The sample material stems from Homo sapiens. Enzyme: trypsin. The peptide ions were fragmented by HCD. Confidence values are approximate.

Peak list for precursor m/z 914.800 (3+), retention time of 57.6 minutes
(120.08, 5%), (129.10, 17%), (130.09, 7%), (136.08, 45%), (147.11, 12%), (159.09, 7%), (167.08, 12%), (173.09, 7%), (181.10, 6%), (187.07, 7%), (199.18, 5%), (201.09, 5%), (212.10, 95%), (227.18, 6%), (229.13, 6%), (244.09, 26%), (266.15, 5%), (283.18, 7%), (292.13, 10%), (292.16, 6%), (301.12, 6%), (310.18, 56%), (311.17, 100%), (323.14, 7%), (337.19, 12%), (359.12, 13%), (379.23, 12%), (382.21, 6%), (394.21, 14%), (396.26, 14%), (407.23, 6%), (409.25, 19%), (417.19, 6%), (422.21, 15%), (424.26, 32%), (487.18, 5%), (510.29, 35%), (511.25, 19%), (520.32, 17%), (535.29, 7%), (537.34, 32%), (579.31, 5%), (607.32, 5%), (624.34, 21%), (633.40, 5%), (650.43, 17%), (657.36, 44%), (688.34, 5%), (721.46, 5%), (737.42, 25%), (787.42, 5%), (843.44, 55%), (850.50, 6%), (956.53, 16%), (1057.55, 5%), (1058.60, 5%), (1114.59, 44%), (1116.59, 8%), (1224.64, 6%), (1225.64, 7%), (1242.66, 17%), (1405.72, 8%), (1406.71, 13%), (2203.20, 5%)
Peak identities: 120.08 [imm F], 129.10 [y1-H2O], 130.09 [y1-NH3], 136.08 [imm Y], 147.11 [y1], 159.09 [imm W], 173.09 [a2], 187.07 [DA internal], 199.18 [LL-CO internal], 201.09 [b2], 212.10 [PN internal], 227.18 [LL internal], 244.09 [DQ internal], 292.13 [QY internal], 292.16 [y2-H2O], 301.12 [GDQ internal], 310.18 [y2], 311.17 [PNV internal], 359.12 [DAGD internal], 409.25 [y3], 424.26 [PNVL internal], 510.29 [y4], 511.25 [b5], 537.34 [PNVLL internal], 624.34 [b6], 650.43 [PNVLLL internal], 657.36 [y5], 737.42 [b7], 843.44 [y6], 850.50 [b8], 956.53 [y7], 1114.59 [y9], 1224.64 [y10-H2O], 1225.64 [y10-NH3], 1242.66 [y10], 1405.72 [y11], 1406.71 [y11 isotope]
First choice: AEPNVLLLDAGDQYQGTIWFTVYK isolated at M+1
ID confidence: 85%
Competing matches: something unlisted (15%)
Calculated mass: 2740.3748 Da
Matched intensity: 80%
Protein match: 5'-nucleotidase (NT5E, P21589)
Location: 74-97
Species: Homo sapiens
Residues the ladder does not order: A1-E2, P3-V5, D9-Q13, G16-T17